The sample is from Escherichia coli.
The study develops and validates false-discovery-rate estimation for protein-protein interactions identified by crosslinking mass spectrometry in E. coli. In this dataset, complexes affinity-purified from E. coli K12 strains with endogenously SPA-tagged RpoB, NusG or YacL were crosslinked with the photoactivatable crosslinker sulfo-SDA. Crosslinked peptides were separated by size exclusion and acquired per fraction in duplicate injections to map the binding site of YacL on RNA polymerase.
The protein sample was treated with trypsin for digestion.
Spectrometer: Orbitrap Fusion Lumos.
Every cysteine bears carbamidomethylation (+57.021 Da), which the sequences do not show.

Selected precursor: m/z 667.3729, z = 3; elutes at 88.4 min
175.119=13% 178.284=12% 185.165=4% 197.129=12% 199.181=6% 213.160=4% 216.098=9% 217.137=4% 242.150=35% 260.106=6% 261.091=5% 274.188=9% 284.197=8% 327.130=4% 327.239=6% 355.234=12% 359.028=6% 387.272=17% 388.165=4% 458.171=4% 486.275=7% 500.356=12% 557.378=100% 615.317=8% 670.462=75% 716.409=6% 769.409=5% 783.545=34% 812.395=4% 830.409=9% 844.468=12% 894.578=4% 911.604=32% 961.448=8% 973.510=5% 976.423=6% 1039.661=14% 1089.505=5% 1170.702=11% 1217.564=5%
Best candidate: AAVLMESQMQQLIGILVR
Match probability: 0.99
Runners-up: none close
PTMs: none
Elemental formula: C87H154N24O25S2
Precursor error: +0.5 ppm
Explained intensity: 85%
Backbone bonds with an ion: 14 of 17
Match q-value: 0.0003
Neutral mass: 1999.097 Da
Identified fragments:
175.119 → y1
185.165 → int. VL-CO
213.160 → int. VL
216.098 → int. SQ
242.150 → b3
260.106 → int. QM
261.091 → int. ME
274.188 → y2
284.197 → int. AVL
327.239 → a4
355.234 → b4
387.272 → y3
388.165 → int. QMQ
486.275 → b5
500.356 → y4
557.378 → y5
615.317 → b6
670.462 → y6
783.545 → y7
812.395 → b8-H2O
830.409 → b8
894.578 → y8-NH3
911.604 → y8
961.448 → b9
1039.661 → y9
1089.505 → b10
1170.702 → y10
1217.564 → b11